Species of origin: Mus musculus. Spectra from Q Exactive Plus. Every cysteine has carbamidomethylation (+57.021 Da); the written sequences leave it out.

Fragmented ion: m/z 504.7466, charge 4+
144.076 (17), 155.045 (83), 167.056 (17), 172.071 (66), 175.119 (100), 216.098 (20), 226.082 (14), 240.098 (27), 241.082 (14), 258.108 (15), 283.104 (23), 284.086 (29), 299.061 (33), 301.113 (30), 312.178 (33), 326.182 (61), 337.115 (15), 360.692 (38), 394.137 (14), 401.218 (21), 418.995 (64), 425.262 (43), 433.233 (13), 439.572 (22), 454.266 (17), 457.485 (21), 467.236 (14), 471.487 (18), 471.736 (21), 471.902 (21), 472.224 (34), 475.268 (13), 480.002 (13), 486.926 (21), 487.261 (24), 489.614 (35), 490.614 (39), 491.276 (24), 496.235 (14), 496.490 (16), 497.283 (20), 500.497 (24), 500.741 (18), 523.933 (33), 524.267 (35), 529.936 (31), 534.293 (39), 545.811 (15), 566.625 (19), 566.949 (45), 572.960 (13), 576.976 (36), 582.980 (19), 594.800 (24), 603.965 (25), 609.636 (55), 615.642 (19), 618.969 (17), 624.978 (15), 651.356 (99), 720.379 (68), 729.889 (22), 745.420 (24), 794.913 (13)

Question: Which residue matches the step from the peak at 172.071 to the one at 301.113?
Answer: Peak-to-peak difference 129.042; matches glutamate (E), residue mass 129.043.

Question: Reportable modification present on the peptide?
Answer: Yes - phosphorylation on S12.

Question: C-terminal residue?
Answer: Arginine [R].

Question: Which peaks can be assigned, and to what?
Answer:
175.119  y1
312.178  y2
425.262  y3
651.356  y5
326.182  y5++
594.800  y9++
439.572  y10+++
729.889  y12++
486.926  y12+++
529.936  y13+++
615.642  y15+++
172.071  b2
301.113  b3
720.379  y6-H3PO4
360.692  y6-H3PO4++
545.811  y9-H3PO4++
745.420  y13-H3PO4++
155.045  b2-NH3
283.104  b3-H2O
284.086  b3-NH3
144.076  a2
500.497  p-NH3++++
240.098  int(EQ-H2O)
258.108  int(EQ)
487.261  y12+++ M+1
500.741  p-NH3++++ M+1

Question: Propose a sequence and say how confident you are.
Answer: GNEQEAAKNKKS(+79.97)PEIHR
Certainty: confident

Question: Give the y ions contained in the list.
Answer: y1, y2, y3, y5, y9, y10, y12, y13 and y15.

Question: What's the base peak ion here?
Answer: The peak at m/z 175.119 is y1: the last residue (R), charge 1+.